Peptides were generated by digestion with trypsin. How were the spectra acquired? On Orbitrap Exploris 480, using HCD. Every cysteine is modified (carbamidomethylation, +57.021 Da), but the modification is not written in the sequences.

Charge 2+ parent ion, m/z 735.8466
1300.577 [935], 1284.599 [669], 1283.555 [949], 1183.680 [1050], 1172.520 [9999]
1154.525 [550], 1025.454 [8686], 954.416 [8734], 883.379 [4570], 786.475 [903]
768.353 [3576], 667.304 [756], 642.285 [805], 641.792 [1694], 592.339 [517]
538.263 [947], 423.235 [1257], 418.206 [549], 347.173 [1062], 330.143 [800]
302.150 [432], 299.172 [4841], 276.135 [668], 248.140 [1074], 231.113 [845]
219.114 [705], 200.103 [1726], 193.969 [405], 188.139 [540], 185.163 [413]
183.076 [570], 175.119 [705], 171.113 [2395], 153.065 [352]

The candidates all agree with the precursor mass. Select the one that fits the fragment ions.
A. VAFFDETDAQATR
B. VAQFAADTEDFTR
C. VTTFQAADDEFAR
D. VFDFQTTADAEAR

Option B, VAQFAADTEDFTR.

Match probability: 0.99
Interpreted peaks:
b2	171.11
y1	175.12
int(AQ)	200.10
int(FA)	219.11
int(QF-28)	248.14
int(QF)	276.14
b3	299.17
int(AQF)	347.17
int(AQFA)	418.21
y3	423.24
y4	538.26
y11-18^2	641.79
y11-17^2	642.29
y5	667.30
y6	768.35
y7	883.38
y8	954.42
y9	1025.45
y10	1172.52
y11-17	1283.56
y11	1300.58